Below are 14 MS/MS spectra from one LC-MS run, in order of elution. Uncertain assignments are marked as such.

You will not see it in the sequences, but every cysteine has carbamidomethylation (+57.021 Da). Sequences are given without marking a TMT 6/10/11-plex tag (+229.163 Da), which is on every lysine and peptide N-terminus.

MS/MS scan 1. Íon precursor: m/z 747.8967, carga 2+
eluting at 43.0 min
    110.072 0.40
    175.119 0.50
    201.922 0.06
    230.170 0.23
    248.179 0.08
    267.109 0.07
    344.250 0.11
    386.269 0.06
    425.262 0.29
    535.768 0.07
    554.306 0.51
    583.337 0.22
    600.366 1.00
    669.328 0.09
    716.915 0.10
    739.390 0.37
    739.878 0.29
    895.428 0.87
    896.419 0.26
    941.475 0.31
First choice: RVDPEDEHLR
Probability correct: 99%
Fragment annotation: 110.07 is H immonium, 175.12 is y1, 230.17 is tag ion, 267.11 is internal-EH, 386.27 is b1, 425.26 is y3, 535.77 is b7(2+), 554.31 is y4, 583.34 is b3-NH3, 600.37 is b3, 669.33 is y5, 739.39 is precursor-NH3(2+), 895.43 is y7, 941.48 is b6

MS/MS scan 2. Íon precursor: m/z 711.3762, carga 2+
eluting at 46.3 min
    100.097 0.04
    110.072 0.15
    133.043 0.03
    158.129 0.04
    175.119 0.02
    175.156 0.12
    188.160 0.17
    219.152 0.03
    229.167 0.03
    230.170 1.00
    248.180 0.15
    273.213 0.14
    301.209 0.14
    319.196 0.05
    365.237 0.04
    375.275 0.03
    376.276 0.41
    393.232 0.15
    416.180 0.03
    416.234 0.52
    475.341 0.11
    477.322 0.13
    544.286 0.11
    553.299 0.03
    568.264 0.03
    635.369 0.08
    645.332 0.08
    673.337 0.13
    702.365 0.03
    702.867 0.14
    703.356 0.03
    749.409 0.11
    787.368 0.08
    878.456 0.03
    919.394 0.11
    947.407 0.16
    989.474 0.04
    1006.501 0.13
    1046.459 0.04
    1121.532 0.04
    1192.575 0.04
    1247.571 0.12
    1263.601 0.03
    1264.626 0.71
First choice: ADQENCVK
Probability correct: 99%
Fragment annotation: 133.04 is C(cam) immonium, 230.17 is tag ion, 273.21 is a1, 301.21 is b1, 376.28 is y1, 416.23 is b2, 475.34 is y2, 544.29 is b3, 635.37 is y3, 645.33 is a4, 673.34 is b4, 702.37 is precursor-H2O(2+), 702.87 is precursor-NH3(2+), 749.41 is y4, 787.37 is b5, 878.46 is y5, 947.41 is b6, 989.47 is y6-NH3, 1006.50 is y6, 1046.46 is b7, 1121.53 is y7

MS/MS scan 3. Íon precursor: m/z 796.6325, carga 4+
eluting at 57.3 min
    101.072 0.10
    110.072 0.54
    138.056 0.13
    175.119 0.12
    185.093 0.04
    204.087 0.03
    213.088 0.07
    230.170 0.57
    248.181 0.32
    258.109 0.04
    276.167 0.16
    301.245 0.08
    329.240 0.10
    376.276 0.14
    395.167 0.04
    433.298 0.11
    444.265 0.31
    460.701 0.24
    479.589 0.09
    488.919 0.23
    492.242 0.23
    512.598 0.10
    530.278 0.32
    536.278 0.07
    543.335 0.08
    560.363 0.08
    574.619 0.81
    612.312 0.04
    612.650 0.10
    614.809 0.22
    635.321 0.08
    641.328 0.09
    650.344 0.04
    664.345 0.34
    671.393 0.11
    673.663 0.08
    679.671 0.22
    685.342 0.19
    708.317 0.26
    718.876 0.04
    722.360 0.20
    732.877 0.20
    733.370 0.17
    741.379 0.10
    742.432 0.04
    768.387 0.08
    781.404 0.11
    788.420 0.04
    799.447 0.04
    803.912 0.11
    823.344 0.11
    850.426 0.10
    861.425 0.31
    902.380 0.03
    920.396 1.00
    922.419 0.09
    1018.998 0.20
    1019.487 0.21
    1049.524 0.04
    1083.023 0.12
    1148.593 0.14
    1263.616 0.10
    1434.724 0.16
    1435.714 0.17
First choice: GQN[+0.9840]GVQREEVHAADLSDQVPDTDSETR
Probability correct: 95%
Fragment annotation: 101.07 is Q immonium, 110.07 is H immonium, 175.12 is y1, 185.09 is internal-PD-CO, 213.09 is internal-PD, 230.17 is tag ion, 258.11 is internal-AAD, 276.17 is y2, 395.17 is internal-HAAD, 460.70 is y8(2+), 488.92 is b11(3+), 492.24 is y4, 512.60 is b12(3+), 530.28 is b3, 536.28 is b13(3+), 574.62 is b14(3+), 612.31 is b15(3+), 614.81 is b9(2+), 641.33 is b16(3+), 664.35 is b10(2+), 679.67 is b17(3+), 708.32 is y6, 722.36 is b18(3+), 732.88 is b11(2+), 768.39 is b12(2+), 803.91 is b13(2+), 823.34 is y7, 861.43 is b14(2+), 902.38 is y8-H2O, 920.40 is y8, 1019.00 is b17(2+), 1083.02 is b18(2+)

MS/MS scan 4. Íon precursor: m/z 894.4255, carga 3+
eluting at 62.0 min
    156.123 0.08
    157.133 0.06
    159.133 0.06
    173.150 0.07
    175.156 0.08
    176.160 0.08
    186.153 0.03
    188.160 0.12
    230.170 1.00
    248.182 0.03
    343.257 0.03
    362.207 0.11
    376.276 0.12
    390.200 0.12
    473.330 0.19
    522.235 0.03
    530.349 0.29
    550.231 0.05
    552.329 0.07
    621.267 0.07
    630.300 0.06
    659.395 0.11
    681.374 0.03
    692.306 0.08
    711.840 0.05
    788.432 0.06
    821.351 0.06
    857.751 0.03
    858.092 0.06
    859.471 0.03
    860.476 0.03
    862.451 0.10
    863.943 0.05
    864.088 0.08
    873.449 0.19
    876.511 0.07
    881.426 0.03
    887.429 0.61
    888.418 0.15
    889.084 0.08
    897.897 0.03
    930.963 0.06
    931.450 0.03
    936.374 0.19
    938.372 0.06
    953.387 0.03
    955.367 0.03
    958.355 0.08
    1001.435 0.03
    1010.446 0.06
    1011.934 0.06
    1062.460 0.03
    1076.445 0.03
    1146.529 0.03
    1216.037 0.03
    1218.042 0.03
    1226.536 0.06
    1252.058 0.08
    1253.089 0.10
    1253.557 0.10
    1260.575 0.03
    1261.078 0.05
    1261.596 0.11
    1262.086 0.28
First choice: no peptide assigned

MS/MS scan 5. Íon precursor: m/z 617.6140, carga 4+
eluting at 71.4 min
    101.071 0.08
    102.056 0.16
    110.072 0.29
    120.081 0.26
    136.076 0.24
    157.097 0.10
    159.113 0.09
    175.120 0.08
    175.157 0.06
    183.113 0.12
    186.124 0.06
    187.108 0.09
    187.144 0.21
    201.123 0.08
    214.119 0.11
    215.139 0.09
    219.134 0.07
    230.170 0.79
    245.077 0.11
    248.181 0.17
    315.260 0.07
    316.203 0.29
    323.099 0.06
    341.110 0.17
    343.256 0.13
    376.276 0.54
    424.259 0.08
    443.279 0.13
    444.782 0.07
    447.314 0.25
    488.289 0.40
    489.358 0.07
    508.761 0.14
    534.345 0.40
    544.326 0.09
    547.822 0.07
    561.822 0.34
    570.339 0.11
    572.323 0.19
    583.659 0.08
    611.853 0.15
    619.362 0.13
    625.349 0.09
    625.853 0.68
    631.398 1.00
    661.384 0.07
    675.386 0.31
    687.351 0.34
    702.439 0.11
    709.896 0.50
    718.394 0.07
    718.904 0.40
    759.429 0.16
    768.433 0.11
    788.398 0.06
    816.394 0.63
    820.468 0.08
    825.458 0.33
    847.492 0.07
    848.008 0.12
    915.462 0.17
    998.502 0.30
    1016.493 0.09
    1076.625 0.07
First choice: KMEQFQVSVNVAP[+15.9949]SAK with an M+1 precursor
Probability correct: 45%
Fragment annotation: 101.07 is Q immonium, 102.06 is E immonium, 120.08 is F immonium, 230.17 is tag ion, 376.28 is y1, 424.26 is b3(2+), 447.31 is y2, 488.29 is b4(2+), 534.35 is y3, 561.82 is b5(2+), 625.85 is b6(2+), 675.39 is b7(2+), 709.90 is b8-H2O(2+), 718.90 is b8(2+), 759.43 is b9-H2O(2+), 768.43 is b9(2+), 825.46 is b10(2+)

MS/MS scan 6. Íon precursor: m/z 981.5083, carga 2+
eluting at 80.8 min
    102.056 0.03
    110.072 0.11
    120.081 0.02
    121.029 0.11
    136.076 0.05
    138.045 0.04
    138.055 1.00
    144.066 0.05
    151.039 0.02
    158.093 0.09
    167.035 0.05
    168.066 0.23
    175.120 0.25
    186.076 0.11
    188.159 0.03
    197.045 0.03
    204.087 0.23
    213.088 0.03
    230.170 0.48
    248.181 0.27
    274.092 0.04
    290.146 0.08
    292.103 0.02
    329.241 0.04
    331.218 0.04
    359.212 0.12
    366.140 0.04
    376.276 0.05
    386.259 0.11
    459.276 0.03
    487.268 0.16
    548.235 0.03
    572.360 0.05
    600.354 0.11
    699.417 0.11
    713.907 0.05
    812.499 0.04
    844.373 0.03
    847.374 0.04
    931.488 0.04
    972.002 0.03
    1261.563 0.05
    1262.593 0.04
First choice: EQLVLATEGLEEEDR with an M+2 precursor
Probability correct: 99%
Fragment annotation: 102.06 is E immonium, 158.09 is y1-NH3, 175.12 is y1, 230.17 is tag ion, 290.15 is y2, 331.22 is a1, 359.21 is b1, 459.28 is a2, 487.27 is b2, 548.24 is y4, 572.36 is a3, 600.35 is b3, 699.42 is b4, 812.50 is b5, 847.37 is y7, 972.00 is precursor-NH3(2+)

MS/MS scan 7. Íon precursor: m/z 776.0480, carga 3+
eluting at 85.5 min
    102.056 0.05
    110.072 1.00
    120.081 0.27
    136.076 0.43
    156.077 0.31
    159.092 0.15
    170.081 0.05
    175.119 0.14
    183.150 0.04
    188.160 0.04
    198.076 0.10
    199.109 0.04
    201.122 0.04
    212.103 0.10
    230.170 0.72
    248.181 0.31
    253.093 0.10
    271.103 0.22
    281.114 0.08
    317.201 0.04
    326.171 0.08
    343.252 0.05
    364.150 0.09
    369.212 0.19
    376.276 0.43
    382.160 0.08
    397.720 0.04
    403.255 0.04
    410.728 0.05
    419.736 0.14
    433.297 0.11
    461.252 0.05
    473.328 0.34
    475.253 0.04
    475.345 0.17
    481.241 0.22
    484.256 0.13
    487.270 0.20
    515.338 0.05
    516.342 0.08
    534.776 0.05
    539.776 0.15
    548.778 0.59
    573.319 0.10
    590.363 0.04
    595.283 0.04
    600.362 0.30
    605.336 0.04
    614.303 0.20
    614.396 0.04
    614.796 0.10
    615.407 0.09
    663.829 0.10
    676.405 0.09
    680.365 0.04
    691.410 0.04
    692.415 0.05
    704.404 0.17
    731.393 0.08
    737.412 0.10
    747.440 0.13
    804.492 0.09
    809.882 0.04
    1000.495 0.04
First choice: EGAIHTEEMVYELNPLDH
Probability correct: 99%
Fragment annotation: 102.06 is E immonium, 110.07 is H immonium, 136.08 is Y immonium, 156.08 is y1, 212.10 is internal-NP, 230.17 is tag ion, 253.09 is y2-H2O, 271.10 is y2, 326.17 is internal-PLD, 369.21 is b5(2+), 410.73 is b6-H2O(2+), 419.74 is b6(2+), 475.25 is b7-H2O(2+), 481.24 is y4, 484.26 is b7(2+), 487.27 is b3, 539.78 is b8-H2O(2+), 548.78 is b8(2+), 595.28 is y5, 600.36 is b4, 614.30 is b9(2+), 663.83 is b10(2+), 737.41 is b5, 809.88 is b12(2+)

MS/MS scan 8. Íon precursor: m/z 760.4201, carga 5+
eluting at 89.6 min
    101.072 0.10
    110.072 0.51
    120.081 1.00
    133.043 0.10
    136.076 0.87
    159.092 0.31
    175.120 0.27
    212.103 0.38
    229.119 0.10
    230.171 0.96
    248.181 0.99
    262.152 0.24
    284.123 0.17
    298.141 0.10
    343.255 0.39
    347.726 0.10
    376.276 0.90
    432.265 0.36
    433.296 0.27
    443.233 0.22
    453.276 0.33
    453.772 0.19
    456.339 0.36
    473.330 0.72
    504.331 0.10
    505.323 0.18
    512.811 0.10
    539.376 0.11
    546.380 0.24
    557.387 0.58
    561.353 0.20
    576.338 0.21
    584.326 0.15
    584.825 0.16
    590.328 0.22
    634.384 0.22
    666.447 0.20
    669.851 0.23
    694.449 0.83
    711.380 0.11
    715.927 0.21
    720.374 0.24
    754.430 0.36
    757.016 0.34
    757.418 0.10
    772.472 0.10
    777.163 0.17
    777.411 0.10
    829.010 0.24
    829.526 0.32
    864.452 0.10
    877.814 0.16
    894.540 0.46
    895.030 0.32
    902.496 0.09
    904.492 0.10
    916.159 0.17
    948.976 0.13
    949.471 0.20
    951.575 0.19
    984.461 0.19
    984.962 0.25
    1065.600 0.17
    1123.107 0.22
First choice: no confident match

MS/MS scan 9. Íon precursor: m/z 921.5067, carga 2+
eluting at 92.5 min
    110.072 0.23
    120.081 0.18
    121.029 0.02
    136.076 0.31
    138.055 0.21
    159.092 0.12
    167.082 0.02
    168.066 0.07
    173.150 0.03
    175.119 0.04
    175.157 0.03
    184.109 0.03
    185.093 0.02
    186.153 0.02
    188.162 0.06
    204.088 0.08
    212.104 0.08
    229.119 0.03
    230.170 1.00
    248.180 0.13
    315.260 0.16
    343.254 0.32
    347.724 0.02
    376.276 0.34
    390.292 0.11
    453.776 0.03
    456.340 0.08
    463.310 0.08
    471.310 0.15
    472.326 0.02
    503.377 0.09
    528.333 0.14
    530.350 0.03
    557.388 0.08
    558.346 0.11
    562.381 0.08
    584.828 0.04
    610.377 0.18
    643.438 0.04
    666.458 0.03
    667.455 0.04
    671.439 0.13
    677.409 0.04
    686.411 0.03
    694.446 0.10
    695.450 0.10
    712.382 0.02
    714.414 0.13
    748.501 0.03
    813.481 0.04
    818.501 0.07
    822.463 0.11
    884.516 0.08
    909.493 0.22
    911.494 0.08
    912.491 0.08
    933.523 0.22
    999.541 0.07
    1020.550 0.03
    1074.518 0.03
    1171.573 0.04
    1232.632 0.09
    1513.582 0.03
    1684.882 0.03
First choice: unassigned

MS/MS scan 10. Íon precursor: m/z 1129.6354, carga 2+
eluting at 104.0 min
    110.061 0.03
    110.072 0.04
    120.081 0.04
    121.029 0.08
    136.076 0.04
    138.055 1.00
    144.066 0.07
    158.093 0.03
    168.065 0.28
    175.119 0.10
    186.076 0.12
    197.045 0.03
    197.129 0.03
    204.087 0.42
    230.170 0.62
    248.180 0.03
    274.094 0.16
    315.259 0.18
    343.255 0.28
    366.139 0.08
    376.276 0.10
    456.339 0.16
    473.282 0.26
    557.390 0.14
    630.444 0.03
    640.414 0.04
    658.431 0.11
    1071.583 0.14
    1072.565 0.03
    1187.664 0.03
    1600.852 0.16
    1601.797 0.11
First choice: ILTTPGFLDEIQLDVQAR
Probability correct: 90%
Fragment annotation: 120.08 is F immonium, 158.09 is y1-NH3, 175.12 is y1, 230.17 is tag ion, 315.26 is a1, 343.26 is b1, 456.34 is b2, 473.28 is y4, 557.39 is b3, 630.44 is a4, 640.41 is b4-H2O, 658.43 is b4, 1071.58 is y9, 1187.66 is b9, 1600.85 is y14

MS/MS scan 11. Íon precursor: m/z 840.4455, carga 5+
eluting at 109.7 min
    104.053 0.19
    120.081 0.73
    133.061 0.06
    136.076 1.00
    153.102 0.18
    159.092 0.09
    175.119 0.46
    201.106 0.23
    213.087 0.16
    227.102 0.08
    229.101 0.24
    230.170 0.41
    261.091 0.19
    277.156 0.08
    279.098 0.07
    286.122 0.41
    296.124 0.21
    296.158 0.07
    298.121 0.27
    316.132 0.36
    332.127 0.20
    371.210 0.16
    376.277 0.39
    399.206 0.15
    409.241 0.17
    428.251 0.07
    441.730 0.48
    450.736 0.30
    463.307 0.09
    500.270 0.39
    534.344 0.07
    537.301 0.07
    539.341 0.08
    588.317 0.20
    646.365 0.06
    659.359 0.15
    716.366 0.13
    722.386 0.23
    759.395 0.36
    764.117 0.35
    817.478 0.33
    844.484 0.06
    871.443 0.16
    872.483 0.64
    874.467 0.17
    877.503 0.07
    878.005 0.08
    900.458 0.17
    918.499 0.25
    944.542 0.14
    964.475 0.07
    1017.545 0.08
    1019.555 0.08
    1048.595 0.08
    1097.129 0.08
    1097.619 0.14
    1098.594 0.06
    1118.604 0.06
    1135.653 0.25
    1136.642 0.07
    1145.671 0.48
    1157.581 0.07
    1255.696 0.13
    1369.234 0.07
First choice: GTEAAGTTVMEAIPMSMPPTIQFN[+0.9840]KPFVIILYDR
Probability correct: 45%
Runners-up: GTEAAGTTVMEAIPMSMPPTIQFNKPFVIILYDR with an M+1 precursor [10%]
Fragment annotation under the best match: 104.05 is M immonium, 120.08 is F immonium, 136.08 is Y immonium, 175.12 is y1, 230.17 is tag ion, 298.12 is internal-PMS-H2O, 316.13 is internal-PMS, 332.13 is internal-MEA, 537.30 is internal-PPTIQ, 588.32 is b4, 659.36 is b5, 716.37 is b6, 878.01 is y12(2+), 900.46 is b8-H2O, 1017.55 is b9, 1097.62 is y16(2+), 1135.65 is y9, 1369.23 is y21(2+)

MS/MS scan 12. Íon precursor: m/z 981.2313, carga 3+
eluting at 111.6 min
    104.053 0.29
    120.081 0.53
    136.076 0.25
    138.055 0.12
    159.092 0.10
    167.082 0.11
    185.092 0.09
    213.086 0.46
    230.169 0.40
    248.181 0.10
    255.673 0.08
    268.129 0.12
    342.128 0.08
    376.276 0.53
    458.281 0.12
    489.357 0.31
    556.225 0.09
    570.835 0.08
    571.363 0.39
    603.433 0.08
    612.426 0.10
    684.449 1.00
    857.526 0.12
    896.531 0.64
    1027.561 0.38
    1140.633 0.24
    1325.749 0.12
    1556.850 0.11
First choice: DLLLPDMLLAP[+15.9949]STPDEVDLRIK with an M+3 precursor
Probability correct: 40%
Runners-up: DLLLPDMLLAPSTP[+15.9949]DEVDLRIK with an M+3 precursor [40%]; DLLLPDM[+15.9949]LLAPSTPDEVDLRIK with an M+3 precursor [10%]
Fragment annotation under the best match: 104.05 is M immonium, 185.09 is internal-AP[+15.9949], 213.09 is internal-PD, 230.17 is tag ion, 342.13 is internal-PDE, 376.28 is y1, 458.28 is b2, 489.36 is y2, 556.23 is internal-PDEVD, 571.36 is b3, 684.45 is b4, 896.53 is b6, 1027.56 is b7, 1140.63 is b8

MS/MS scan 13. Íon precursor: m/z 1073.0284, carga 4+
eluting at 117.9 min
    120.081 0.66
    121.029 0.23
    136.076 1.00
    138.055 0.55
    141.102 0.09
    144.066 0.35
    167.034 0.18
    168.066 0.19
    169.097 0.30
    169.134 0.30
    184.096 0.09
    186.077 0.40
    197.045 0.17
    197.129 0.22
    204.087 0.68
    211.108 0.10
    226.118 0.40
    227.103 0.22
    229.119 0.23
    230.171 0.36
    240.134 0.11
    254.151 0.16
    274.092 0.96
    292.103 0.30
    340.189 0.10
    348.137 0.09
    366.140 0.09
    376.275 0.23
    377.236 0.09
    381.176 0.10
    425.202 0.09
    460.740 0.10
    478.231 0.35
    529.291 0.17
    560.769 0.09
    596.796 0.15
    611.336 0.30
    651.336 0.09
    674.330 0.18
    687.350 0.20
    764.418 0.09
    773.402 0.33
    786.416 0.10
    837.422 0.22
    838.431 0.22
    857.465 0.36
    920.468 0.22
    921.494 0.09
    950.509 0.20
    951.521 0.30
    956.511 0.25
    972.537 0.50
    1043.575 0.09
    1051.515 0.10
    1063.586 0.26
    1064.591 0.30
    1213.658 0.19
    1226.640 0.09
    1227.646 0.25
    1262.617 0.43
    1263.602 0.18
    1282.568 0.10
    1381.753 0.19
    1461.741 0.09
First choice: TPMDVFMCAYFM[+15.9949]PAAPTPELPAVELPTGQDLCDK with an M+2 precursor
Probability correct: 65%
Fragment annotation: 120.08 is F immonium, 136.08 is Y immonium, 230.17 is tag ion, 240.13 is internal-PAA, 376.28 is y1, 425.20 is internal-PTPE, 651.34 is y3, 674.33 is b4, 764.42 is y4, 773.40 is b5, 920.47 is b6, 1051.52 is b7, 1262.62 is y9, 1282.57 is b9

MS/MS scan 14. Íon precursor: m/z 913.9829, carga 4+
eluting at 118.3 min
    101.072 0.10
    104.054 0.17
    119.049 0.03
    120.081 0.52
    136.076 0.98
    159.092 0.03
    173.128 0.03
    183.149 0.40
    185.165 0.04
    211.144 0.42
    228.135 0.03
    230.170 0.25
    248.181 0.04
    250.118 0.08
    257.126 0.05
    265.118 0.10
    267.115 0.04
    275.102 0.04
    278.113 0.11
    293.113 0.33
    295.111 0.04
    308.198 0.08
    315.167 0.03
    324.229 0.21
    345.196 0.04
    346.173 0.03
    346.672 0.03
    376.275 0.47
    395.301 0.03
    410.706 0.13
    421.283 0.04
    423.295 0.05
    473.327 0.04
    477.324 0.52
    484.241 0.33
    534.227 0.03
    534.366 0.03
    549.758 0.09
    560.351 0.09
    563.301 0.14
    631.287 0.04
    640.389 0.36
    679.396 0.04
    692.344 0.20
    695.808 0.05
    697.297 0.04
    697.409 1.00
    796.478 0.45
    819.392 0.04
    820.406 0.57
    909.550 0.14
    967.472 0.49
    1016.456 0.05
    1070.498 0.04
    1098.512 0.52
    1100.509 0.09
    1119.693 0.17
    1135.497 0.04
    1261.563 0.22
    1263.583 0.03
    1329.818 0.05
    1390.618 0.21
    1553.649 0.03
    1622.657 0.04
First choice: DFADRFM[+15.9949]YEYSINYGQAPLTLLVGYTK with an M+3 precursor
Probability correct: 80%
Runners-up: DFADRFM[+15.9949]YEYSIN[+0.9840]YGQAPLTLLVGYTK with an M+2 precursor [5%]
Fragment annotation under the best match: 101.07 is Q immonium, 104.05 is M immonium, 120.08 is F immonium, 136.08 is Y immonium, 183.15 is internal-PL-CO, 211.14 is internal-PL, 228.14 is internal-IN, 230.17 is tag ion, 250.12 is internal-NY-CO, 257.13 is internal-GQA, 265.12 is internal-YT, 267.12 is internal-FM[+15.9949]-CO, 275.10 is internal-YE-H2O, 278.11 is internal-NY, 293.11 is internal-YE, 295.11 is internal-FM[+15.9949], 315.17 is internal-SIN, 345.20 is b1, 376.28 is y1, 477.32 is y2, 563.30 is b3, 640.39 is y3, 679.40 is y4-H2O, 697.41 is y4, 796.48 is y5, 909.55 is y6

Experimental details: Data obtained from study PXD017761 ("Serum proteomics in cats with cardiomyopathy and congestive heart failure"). The sample was taken from Felis catus. Recorded for this sample: material: serum. Enzymatic digestion was performed using trypsin. Instrument: Q Exactive.